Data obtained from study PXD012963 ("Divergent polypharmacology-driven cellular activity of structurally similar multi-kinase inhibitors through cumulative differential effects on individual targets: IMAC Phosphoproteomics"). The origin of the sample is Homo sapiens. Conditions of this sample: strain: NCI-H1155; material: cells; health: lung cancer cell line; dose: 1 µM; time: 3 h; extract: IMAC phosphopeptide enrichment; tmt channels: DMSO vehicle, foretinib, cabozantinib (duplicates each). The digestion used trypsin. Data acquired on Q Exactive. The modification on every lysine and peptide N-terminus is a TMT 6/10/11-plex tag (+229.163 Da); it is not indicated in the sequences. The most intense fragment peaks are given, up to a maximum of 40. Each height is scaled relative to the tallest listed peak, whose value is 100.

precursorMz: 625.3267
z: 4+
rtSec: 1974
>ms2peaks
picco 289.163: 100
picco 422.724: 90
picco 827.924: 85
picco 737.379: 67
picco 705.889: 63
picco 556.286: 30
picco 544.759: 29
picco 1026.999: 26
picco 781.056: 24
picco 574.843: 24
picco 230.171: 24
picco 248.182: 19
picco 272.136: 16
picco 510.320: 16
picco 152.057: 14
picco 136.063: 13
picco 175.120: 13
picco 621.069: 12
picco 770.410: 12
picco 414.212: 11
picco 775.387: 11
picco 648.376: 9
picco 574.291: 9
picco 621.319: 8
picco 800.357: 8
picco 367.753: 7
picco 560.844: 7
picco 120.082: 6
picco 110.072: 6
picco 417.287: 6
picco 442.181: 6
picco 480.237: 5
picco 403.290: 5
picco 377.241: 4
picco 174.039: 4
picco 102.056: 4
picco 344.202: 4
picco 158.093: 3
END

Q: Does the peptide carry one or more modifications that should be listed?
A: No.

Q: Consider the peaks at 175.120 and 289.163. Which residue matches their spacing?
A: The gap comes to 114.043. The residue that fits is asparagine (N), residue mass 114.043.

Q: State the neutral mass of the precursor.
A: 2497.278 Da; that is (m/z − 1.00728) times 4.

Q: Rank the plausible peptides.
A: FKVGEEFDEDNRGLDNR [very strong, 99%]

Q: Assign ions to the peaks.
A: [(102.06, "imm. E"), (120.08, "imm. F"), (158.09, "y1-NH3"), (175.12, "y1"), (230.17, "cleaved tag"), (272.14, "y2-NH3"), (289.16, "y2"), (367.75, "b2(2+)"), (377.24, "b1"), (414.21, "y7-NH3(2+)"), (417.29, "b3(2+)"), (422.72, "y7(2+)"), (480.24, "y8(2+)"), (510.32, "b5(2+)"), (544.76, "y9(2+)"), (556.29, "y5-H2O"), (574.29, "y5"), (574.84, "b6(2+)"), (621.07, "prec-NH3(4+)"), (621.32, "prec-NH3(4+) isotope"), (648.38, "b7(2+)"), (705.89, "b8(2+)"), (737.38, "b15(3+)"), (770.41, "b9(2+)"), (775.39, "b16(3+)"), (827.92, "b10(2+)")]

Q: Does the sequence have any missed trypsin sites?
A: Missed sites: 2, after K2 and R12.

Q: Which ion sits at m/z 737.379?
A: Peak at m/z 737.379, assigned b15(3+): the first 15 residues (FKVGEEFDEDNRGLD), charge 3+.

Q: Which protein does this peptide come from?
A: Retinoid-binding protein 7 (RBP7, Q96R05), residues 65 to 81.

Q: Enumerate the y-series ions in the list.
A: y1, y2, y5, y7, y8 and y9.